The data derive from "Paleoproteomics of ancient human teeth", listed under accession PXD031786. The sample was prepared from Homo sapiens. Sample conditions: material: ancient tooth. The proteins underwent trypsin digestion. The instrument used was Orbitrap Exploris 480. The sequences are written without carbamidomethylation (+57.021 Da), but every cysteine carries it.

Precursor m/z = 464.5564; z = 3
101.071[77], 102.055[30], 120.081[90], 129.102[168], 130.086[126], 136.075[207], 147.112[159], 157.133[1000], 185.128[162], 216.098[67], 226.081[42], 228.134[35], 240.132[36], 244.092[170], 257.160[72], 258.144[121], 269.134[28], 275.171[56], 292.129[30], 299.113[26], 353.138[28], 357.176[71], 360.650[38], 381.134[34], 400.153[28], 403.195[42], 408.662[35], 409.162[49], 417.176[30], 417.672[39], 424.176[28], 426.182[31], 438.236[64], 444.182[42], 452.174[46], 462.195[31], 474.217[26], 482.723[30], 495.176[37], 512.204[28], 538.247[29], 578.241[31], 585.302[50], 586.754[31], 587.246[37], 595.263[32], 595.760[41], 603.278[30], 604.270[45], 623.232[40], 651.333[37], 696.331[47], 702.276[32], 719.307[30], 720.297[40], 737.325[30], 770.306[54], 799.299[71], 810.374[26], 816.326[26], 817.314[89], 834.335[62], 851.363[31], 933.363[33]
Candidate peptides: no peptide assigned